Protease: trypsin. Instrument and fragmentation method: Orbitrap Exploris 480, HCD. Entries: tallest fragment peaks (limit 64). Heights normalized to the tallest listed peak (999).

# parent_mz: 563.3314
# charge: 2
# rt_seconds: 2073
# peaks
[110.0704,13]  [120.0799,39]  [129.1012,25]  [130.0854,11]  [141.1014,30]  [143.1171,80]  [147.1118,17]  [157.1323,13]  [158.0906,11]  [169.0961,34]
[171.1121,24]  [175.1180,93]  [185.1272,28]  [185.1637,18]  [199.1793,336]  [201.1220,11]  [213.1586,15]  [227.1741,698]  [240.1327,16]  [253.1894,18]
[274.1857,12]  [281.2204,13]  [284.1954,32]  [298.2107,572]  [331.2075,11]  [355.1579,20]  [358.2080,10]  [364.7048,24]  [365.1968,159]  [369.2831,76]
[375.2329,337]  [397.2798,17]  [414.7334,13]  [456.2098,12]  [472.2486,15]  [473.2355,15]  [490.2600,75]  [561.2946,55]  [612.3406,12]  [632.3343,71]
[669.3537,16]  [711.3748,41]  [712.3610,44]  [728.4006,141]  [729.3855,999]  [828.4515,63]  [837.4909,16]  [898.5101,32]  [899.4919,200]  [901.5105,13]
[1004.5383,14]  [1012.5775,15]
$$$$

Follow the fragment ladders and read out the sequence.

Precursor m/z 563.3314 at 2+ works out to 1124.648 Da neutral mass.

y ions read from the C-terminal end; the starting point is water plus a proton (19.018):
y1 175.1180: +156.1002 = R
y2 274.1857: +99.0677 = V
y3 375.2329: +101.0472 = T
y4 490.2600: +115.0271 = a gap consistent with D
y5 561.2946: +71.0346 = A
y6 632.3343: +71.0397 = A
y7 729.3855: +97.0512 = P
y8 828.4515: +99.0660 = V
y9 899.4919: +71.0404 = A
y10 1012.5775: +113.0856 = L/I
Step from the last y ion to MH+: 113.08 = L/I

Start at 1.007 (a proton) and follow the b series from the N-terminus:
b2 227.1741: +226.1668 = a gap consistent with L/I + L/I
b3 298.2107: +71.0366 = A
b4 397.2798: +99.0691 = V

Sequence with mass gaps: LLAVPAA{115.0271}TVR. Mass does not tell L from I, so L stands for either.

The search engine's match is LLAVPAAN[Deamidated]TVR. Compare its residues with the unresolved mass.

N[Deamidated] accounts for the 115.0271 gap (calc. 115.027).
The peptide's calculated mass is 1124.655 Da.

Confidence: very high, 99%
Labelled peaks: 141.10 int. PA-CO; 143.12 int. AV-CO; 157.13 int. LA-CO; 158.09 y1-NH3; 169.10 int. PA; 171.11 int. AV; 175.12 y1; 185.13 int. LA; 199.18 a2; 201.12 int. TV; 227.17 b2; 240.13 int. PAA; 274.19 y2; 284.20 int. LAV; 298.21 b3; 355.16 int. PAAN[Deamidated]; 358.21 y3-NH3; 365.20 y7++; 369.28 a4; 375.23 y3; 397.28 b4; 414.73 y8++; 456.21 int. PAAN[Deamidated]T; 472.25 y4-H2O; 473.24 y4-NH3; 490.26 y4; 561.29 y5; 632.33 y6; 711.37 y7-H2O; 712.36 y7-NH3; 729.39 y7; 828.45 y8; 899.49 y9; 1012.58 y10